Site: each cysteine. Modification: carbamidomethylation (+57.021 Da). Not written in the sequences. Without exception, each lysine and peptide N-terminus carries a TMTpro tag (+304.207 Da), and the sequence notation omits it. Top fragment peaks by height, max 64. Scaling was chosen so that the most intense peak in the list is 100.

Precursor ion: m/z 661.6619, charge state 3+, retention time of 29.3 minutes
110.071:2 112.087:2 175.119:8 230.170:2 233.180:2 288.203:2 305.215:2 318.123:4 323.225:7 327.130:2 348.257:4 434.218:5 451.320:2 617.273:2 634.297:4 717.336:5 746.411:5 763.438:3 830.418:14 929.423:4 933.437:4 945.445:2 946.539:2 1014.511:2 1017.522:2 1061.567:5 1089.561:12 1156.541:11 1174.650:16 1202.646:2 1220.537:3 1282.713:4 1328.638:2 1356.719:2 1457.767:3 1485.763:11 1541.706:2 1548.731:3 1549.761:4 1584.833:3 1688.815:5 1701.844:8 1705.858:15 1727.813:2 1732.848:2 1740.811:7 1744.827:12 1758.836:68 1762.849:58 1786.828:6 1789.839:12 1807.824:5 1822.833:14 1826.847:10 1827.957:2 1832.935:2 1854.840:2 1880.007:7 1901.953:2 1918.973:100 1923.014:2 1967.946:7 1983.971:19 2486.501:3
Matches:
1. SQSRPNDIM[Oxidation]AEVCR, 90%
Mods: oxidation on M9; Elemental formula: C73[13C]7H136N24[15N]2O28S2; Monoisotopic mass: 1981.9634 Da; Error: +0.2 ppm; Bond coverage: 6 of 13; Taxon: Rattus norvegicus; Precursor neutral mass: 1981.964 Da; Order not shown by the fragments: S1-R4, P5-D7, A10-E11, V12-C13
Labelled peaks: Imm-R-NH3 (112.087), y1 (175.119), intact tag (305.215), y2-NH3 (318.123), y3 (434.218), y5-NH3 (617.273), y5 (634.297), y6-CH4SO (717.336), b4-NH3 (746.411), b4 (763.438), y7-CH4SO (830.418), y8-CH4SO (945.445), a7 (1061.567), b7 (1089.561), y10-CH4SO (1156.541), a8 (1174.650), b8 (1202.646), y10 (1220.537), b10-CH4SO (1356.719), b11-CH4SO (1485.763), b11 (1549.761), b12-CH4SO (1584.833)

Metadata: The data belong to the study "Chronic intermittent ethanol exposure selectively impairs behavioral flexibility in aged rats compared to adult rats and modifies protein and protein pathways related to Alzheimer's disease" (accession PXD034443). The sample was sourced from Rattus norvegicus. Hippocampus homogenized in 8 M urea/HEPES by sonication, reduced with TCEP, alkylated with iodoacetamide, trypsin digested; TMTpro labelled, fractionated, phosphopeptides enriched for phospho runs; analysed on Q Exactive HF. Recorded for this sample: material: hippocampus; time: aged (70 weeks old at start); tmt mix: ethanol gavage and water gavage rats; fraction: 13. The sample was digested using trypsin. MS/MS acquired on Q Exactive HF.